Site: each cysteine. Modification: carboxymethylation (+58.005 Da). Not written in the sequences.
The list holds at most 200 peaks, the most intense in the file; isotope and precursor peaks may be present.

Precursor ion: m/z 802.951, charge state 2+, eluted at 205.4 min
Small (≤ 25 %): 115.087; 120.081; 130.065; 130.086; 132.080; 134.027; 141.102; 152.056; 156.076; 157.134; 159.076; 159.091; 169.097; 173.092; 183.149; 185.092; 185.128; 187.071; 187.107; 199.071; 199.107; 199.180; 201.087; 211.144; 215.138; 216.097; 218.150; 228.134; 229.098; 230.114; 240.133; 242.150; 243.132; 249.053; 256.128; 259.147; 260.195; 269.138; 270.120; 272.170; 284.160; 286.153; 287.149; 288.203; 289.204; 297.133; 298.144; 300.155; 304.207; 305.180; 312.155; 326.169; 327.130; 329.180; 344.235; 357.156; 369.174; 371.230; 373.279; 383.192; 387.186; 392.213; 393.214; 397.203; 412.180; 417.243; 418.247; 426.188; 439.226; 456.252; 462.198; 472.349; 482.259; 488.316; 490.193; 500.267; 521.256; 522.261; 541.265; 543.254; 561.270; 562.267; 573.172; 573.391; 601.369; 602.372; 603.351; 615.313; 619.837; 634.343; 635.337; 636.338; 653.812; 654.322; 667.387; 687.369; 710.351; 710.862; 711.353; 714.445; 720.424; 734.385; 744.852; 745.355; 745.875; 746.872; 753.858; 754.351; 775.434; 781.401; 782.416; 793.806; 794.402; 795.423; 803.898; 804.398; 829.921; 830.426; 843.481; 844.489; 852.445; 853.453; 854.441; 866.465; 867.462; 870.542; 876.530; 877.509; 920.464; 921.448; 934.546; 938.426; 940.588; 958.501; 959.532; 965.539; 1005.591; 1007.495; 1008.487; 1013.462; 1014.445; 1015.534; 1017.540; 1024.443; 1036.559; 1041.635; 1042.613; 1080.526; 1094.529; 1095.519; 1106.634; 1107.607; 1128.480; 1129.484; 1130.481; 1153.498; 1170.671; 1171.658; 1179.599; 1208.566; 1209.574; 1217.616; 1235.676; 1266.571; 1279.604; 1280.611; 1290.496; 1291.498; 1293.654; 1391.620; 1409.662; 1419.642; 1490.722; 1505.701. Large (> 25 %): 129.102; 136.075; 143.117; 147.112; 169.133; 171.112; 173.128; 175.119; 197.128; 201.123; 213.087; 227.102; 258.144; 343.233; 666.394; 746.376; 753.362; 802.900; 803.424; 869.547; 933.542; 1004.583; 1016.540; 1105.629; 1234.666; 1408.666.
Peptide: SLGLETAGGVM(ox)TVLIK
Reliability: 0.50
Also possible: SLGIETAGGVM(ox)TVLIK (0.50)
Measured neutral mass: 1603.887 Da
Labelled peaks (first sequence): y1-H2O (129.102), y1-NH3 (130.086), y1 (147.112), a2 (173.128), b2 (201.123), int(TAG) (230.114), b3-H2O (240.133), b3 (258.144), b3 M+1 (259.147), y2 (260.195), int(GLE) (300.155), a4 (343.233), a4 M+1 (344.235), b4 (371.230), y3 (373.279), y4 (472.349), b5-H2O (482.259), b5 (500.267), y5 (573.391), y6 (720.424), y9-CH4SO (869.547), y8 (876.530), y9 (933.542), y9 M+1 (934.546), y10 (1004.583), y10 M+1 (1005.591), y11 (1105.629), y11 M+1 (1106.634), y12-CH4SO (1170.671), y12 (1234.666), y12 M+1 (1235.676)

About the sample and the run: The study's record names Callithrix jacchus and Mus musculus. Sample conditions: health: normal; time: adult; extract: postsynaptic density fraction. enzyme=trypsin. These are HCD spectra acquired on Q Exactive HF-X.